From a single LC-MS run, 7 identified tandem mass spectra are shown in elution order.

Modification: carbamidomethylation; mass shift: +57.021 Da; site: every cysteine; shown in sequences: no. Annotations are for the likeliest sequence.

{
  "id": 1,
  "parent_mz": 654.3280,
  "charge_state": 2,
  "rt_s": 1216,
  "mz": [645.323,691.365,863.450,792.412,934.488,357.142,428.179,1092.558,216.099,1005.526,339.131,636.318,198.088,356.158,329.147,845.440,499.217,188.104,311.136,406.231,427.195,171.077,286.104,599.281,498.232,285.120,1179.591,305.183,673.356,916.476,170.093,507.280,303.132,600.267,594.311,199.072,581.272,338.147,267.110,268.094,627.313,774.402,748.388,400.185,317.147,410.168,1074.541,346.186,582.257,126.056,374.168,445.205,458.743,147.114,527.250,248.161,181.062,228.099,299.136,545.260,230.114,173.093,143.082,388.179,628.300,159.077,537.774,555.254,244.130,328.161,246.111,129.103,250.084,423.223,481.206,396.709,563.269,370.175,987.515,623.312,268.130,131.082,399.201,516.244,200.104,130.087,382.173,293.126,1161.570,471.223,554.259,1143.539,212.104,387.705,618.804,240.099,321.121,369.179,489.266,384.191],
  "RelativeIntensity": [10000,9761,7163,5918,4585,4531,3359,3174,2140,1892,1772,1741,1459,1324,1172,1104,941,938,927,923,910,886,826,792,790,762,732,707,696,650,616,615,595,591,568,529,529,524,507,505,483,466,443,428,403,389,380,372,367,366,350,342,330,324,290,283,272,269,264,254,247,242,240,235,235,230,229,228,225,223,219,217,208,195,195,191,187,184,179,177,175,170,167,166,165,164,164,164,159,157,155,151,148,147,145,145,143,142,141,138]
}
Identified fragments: {"147.114": "y1", "248.161": "y2", "305.183": "y3", "406.231": "y4", "507.280": "y5", "594.311": "y6", "691.365": "y7", "346.186": "y7++", "792.412": "y8", "396.709": "y8++", "863.450": "y9", "934.488": "y10", "1005.526": "y11", "1092.558": "y12", "1179.591": "y13", "216.099": "b2", "303.132": "b3", "374.168": "b4", "445.205": "b5", "516.244": "b6", "129.103": "y1-H2O", "130.087": "y1-NH3", "489.266": "y5-H2O", "673.356": "y7-H2O", "774.402": "y8-H2O", "387.705": "y8-H2O++", "845.440": "y9-H2O", "423.223": "y9-H2O++", "916.476": "y10-H2O", "458.743": "y10-H2O++", "987.515": "y11-H2O", "1074.541": "y12-H2O", "537.774": "y12-H2O++", "1161.570": "y13-H2O", "198.088": "b2-H2O", "199.072": "b2-NH3", "285.120": "b3-H2O", "286.104": "b3-NH3", "356.158": "b4-H2O", "357.142": "b4-NH3", "427.195": "b5-H2O", "428.179": "b5-NH3", "498.232": "b6-H2O", "499.217": "b6-NH3", "599.281": "b7-H2O", "600.267": "b7-NH3", "1143.539": "b13-H2O", "188.104": "a2", "645.323": "precursor-H2O++", "131.082": "int. SA-CO", "143.082": "int. AA", "159.077": "int. SA", "173.093": "int. AT", "212.104": "int. SAA-H2O", "228.099": "int. SSA-H2O", "230.114": "int. SAA", "244.130": "int. AAT", "246.111": "int. SSA", "317.147": "int. SSAA", "545.260": "int. PSTTGT"}
Putative peptide: QSSAAATPSTTGTK
Estimated probability: 0.99
Mods: none; Calculated mass: 1306.6365 Da; Explained intensity: 82%; Bonds covered: 13 of 13; Organism: Homo sapiens

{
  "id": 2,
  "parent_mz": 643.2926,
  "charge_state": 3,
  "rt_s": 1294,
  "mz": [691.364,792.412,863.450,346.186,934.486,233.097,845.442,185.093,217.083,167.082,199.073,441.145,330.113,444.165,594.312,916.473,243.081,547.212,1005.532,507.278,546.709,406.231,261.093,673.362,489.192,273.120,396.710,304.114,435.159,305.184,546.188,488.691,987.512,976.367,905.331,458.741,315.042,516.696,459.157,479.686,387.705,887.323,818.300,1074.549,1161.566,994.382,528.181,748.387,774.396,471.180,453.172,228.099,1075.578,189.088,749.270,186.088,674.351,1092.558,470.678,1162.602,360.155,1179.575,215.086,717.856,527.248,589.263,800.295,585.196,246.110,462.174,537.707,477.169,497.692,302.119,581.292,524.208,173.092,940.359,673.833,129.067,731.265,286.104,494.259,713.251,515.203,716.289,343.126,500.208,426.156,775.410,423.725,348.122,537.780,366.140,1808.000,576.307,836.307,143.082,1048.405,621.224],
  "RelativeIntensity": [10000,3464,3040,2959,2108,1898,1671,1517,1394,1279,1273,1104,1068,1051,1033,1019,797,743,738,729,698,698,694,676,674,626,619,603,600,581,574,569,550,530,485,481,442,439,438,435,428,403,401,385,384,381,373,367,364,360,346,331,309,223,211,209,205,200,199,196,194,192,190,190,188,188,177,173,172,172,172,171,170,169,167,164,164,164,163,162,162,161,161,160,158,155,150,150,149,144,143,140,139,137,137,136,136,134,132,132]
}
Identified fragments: {"305.184": "y3", "406.231": "y4", "507.278": "y5", "594.312": "y6", "691.364": "y7", "346.186": "y7++", "792.412": "y8", "396.710": "y8++", "863.450": "y9", "934.486": "y10", "1005.532": "y11", "1092.558": "y12", "261.093": "b2", "348.122": "b3", "477.169": "b4", "621.224": "b6", "836.307": "b8", "994.382": "b10", "576.307": "y6-H2O", "774.396": "y8-H2O", "387.705": "y8-H2O++", "845.442": "y9-H2O", "916.473": "y10-H2O", "458.741": "y10-H2O++", "987.512": "y11-H2O", "494.259": "y11-H2O++", "1074.549": "y12-H2O", "537.780": "y12-H2O++", "581.292": "y13-H2O++", "673.833": "y15-H2O++", "243.081": "b2-H2O", "330.113": "b3-H2O", "459.157": "b4-H2O", "546.188": "b5-H2O", "731.265": "b7-H2O", "818.300": "b8-H2O", "905.331": "b9-H2O", "976.367": "b10-H2O", "233.097": "a2", "143.082": "int. AA", "167.082": "int. PS-H2O", "173.092": "int. AT", "185.093": "int. PS", "186.088": "int. GQ", "189.088": "int. ST", "199.073": "int. SE-H2O", "217.083": "int. SE", "228.099": "int. SSA-H2O", "246.110": "int. SSA", "273.120": "int. SGQ", "286.104": "int. SES-H2O", "304.114": "int. SES", "360.155": "int. SGQS", "435.159": "int. MSES"}
Putative peptide: EMSESGQSSAAATPSTTGTK
Estimated probability: 0.99
Mods: none; Calculated mass: 1926.8477 Da; Explained intensity: 77%; Bonds covered: 14 of 19; Organism: Homo sapiens

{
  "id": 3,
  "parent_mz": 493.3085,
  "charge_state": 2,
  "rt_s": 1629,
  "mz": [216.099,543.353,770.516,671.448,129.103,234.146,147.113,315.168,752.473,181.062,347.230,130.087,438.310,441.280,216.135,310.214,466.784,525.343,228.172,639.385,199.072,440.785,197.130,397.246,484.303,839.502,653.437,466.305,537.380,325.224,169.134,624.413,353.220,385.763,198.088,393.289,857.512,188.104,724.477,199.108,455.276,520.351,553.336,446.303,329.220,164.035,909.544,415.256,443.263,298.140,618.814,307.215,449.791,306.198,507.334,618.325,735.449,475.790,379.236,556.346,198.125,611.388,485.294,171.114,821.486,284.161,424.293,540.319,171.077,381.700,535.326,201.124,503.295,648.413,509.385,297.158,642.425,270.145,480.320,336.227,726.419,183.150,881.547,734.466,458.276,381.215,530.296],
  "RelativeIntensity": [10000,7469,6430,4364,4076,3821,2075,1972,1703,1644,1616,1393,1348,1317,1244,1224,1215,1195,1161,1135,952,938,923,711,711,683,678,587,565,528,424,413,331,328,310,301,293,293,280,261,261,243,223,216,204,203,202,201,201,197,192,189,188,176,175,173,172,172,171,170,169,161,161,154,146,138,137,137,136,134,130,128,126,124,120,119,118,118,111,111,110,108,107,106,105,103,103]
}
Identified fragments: {"147.113": "y1", "234.146": "y2", "347.230": "y3", "446.303": "y4", "543.353": "y5", "671.448": "y6", "336.227": "y6++", "770.516": "y7", "385.763": "y7++", "449.791": "y8++", "216.099": "b2", "315.168": "b3", "443.263": "b4", "540.319": "b5", "639.385": "b6", "752.473": "b7", "839.502": "b8", "129.103": "y1-H2O", "130.087": "y1-NH3", "216.135": "y2-H2O", "329.220": "y3-H2O", "525.343": "y5-H2O", "653.437": "y6-H2O", "881.547": "y8-NH3", "440.785": "y8-H2O++", "441.280": "y8-NH3++", "198.088": "b2-H2O", "199.072": "b2-NH3", "297.158": "b3-H2O", "298.140": "b3-NH3", "734.466": "b7-H2O", "735.449": "b7-NH3", "821.486": "b8-H2O", "188.104": "a2", "611.388": "a6", "724.477": "a7", "484.303": "precursor-H2O++", "169.134": "int. PV-CO", "197.130": "int. PV", "201.124": "int. LS", "228.172": "int. VK", "310.214": "int. PVL", "325.224": "int. VKP", "397.246": "int. PVLS", "424.293": "int. VKPV", "438.310": "int. KPVL"}
Putative peptide: SQVKPVLSK
Estimated probability: 0.99
Mods: none; Calculated mass: 984.5968 Da; Explained intensity: 86%; Bonds covered: 8 of 8; Organism: Homo sapiens

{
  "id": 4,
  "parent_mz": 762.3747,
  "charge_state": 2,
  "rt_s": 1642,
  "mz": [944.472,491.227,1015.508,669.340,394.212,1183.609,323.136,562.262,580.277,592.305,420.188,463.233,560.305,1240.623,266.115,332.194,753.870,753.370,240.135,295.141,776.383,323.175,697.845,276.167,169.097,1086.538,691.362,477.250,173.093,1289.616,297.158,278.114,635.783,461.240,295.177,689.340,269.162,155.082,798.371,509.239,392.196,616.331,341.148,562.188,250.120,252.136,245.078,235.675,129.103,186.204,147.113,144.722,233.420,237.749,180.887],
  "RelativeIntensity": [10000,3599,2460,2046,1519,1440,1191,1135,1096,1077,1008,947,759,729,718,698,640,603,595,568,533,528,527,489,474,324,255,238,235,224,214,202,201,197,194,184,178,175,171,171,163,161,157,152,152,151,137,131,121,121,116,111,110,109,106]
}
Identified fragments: {"147.113": "y1", "332.194": "y3", "461.240": "y4", "560.305": "y5", "776.383": "y7", "944.472": "y9", "1015.508": "y10", "1086.538": "y11", "1183.609": "y12", "592.305": "y12++", "1240.623": "y13", "669.340": "y14++", "697.845": "y15++", "341.148": "b4", "509.239": "b6", "580.277": "b7", "129.103": "y1-H2O", "266.115": "b3-H2O", "323.136": "b4-H2O", "420.188": "b5-H2O", "491.227": "b6-H2O", "562.262": "b7-H2O", "753.370": "precursor-H2O++", "753.870": "precursor-NH3++", "155.082": "int. GP", "169.097": "int. PA", "240.135": "int. PAA", "252.136": "int. PGP", "297.158": "int. GPAA", "323.175": "int. PGPA", "394.212": "int. PGPAA"}
Putative peptide: EGPGPAAPASEVEGQK
Estimated probability: 0.99
Mods: none; Calculated mass: 1522.7264 Da; Explained intensity: 86%; Bonds covered: 12 of 15; Organism: Homo sapiens

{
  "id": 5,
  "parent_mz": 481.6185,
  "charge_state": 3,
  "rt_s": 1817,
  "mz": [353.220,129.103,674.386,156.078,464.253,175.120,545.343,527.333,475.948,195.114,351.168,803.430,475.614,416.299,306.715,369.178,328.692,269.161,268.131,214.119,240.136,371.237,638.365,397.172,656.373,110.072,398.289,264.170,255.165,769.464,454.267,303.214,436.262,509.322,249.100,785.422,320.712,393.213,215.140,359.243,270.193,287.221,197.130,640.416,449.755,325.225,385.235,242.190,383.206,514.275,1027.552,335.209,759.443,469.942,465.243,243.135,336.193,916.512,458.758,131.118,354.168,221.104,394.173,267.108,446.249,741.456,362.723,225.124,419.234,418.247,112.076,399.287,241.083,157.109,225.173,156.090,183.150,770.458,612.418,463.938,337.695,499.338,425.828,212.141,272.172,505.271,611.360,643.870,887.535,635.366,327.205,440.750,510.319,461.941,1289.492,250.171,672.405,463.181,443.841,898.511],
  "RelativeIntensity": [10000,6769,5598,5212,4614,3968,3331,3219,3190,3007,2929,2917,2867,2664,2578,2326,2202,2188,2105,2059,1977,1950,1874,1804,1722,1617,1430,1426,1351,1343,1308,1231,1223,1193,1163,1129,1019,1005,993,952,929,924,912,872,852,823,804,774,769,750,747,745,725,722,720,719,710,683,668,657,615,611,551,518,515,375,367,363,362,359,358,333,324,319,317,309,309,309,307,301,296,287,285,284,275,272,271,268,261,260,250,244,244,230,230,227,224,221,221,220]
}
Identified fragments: {"175.120": "y1", "303.214": "y2", "416.299": "y3", "545.343": "y4", "674.386": "y5", "337.695": "y5++", "803.430": "y6", "916.512": "y7", "458.758": "y7++", "643.870": "y10++", "270.193": "b2", "398.289": "b3", "527.333": "b4", "264.170": "b4++", "640.416": "b5", "320.712": "b5++", "769.464": "b6", "385.235": "b6++", "898.511": "b7", "449.755": "b7++", "1027.552": "b8", "514.275": "b8++", "157.109": "y1-H2O", "656.373": "y5-H2O", "328.692": "y5-H2O++", "785.422": "y6-H2O", "393.213": "y6-H2O++", "635.366": "y10-NH3++", "509.322": "b4-H2O", "255.165": "b4-H2O++", "440.750": "b7-H2O++", "505.271": "b8-H2O++", "499.338": "a4", "612.418": "a5", "475.614": "precursor-H2O+++", "475.948": "precursor-NH3+++"}
Putative peptide: RIKELEEELKR
Estimated probability: 0.99
Mods: none; Calculated mass: 1441.8253 Da; Explained intensity: 40%; Bonds covered: 10 of 10; Organism: Homo sapiens

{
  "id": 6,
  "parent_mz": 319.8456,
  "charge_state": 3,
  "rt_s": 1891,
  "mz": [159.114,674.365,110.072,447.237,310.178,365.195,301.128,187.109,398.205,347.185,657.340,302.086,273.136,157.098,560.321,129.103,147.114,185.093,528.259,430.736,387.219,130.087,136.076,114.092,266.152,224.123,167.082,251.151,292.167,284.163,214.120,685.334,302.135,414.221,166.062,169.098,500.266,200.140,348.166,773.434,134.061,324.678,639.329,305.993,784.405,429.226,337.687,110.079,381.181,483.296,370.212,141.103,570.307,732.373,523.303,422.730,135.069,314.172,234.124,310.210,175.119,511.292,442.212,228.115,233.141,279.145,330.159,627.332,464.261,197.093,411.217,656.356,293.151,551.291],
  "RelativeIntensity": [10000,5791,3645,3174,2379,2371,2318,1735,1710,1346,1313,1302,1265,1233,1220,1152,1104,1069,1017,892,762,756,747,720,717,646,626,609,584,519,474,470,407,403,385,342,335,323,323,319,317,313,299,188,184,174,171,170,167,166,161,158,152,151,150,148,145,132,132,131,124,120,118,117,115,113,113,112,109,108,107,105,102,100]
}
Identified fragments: {"147.114": "y1", "310.178": "y2", "447.237": "y3", "224.123": "y3++", "560.321": "y4", "674.365": "y5", "337.687": "y5++", "773.434": "y6", "387.219": "y6++", "430.736": "y7++", "185.093": "b2", "284.163": "b3", "398.205": "b4", "511.292": "b5", "324.678": "b6++", "129.103": "y1-H2O", "130.087": "y1-NH3", "292.167": "y2-H2O", "293.151": "y2-NH3", "429.226": "y3-H2O", "657.340": "y5-NH3", "167.082": "b2-H2O", "266.152": "b3-H2O", "381.181": "b4-NH3", "157.098": "a2", "370.212": "a4", "483.296": "a5", "314.172": "precursor-NH3+++", "159.114": "int. SV-CO", "169.098": "int. SV-H2O", "187.109": "int. SV", "214.120": "int. VN", "251.151": "int. IH", "365.195": "int. NIH", "464.261": "int. VNIH", "528.259": "int. NIHY", "110.072": "Imm-H", "136.076": "Imm-Y"}
Putative peptide: PSVNIHYK
Estimated probability: 0.99
Mods: none; Calculated mass: 956.5080 Da; Explained intensity: 79%; Bonds covered: 7 of 7; Organism: Homo sapiens

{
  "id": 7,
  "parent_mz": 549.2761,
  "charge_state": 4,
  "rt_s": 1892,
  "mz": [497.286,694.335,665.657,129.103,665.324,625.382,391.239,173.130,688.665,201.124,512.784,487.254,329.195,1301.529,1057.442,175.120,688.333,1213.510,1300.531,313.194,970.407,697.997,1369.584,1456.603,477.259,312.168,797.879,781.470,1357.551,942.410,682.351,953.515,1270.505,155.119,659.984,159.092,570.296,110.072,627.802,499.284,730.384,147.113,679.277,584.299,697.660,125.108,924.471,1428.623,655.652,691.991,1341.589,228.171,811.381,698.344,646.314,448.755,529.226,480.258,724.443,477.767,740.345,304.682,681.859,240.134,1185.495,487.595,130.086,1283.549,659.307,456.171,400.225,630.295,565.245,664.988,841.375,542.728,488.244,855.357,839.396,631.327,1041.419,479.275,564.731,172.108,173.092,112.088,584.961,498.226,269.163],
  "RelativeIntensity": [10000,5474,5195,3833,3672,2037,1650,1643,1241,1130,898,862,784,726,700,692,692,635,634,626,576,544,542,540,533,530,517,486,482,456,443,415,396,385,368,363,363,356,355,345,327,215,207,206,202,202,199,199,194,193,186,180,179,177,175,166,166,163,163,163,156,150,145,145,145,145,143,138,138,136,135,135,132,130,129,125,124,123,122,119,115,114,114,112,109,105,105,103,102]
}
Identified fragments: {"175.120": "y1", "329.195": "y3", "400.225": "y4", "497.286": "y5", "625.382": "y6", "313.194": "y6++", "724.443": "y7", "781.470": "y8", "391.239": "y8++", "448.755": "y9++", "953.515": "y10", "477.259": "y10++", "512.784": "y11++", "570.296": "y12++", "627.802": "y13++", "797.879": "y16++", "646.314": "y18+++", "665.324": "y19+++", "694.335": "y20+++", "201.124": "b2", "312.168": "y3-NH3", "480.258": "y5-NH3", "304.682": "y6-NH3++", "740.345": "y15-H2O++", "240.134": "b3-H2O", "173.130": "a2", "228.171": "int. VK", "456.171": "int. PNED", "112.088": "Imm-R-NH3", "159.092": "Imm-W", "665.657": "y19+++ isotope"}
Putative peptide: LSGWRPNEDDAGN(deam)GVKPAPGR
Estimated probability: 0.99
Mods: deamidation on N13; Calculated mass: 2193.0563 Da; Explained intensity: 65%; Bonds covered: 16 of 20; Organism: Homo sapiens

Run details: Taxonomy: Homo sapiens. Fragmented by HCD.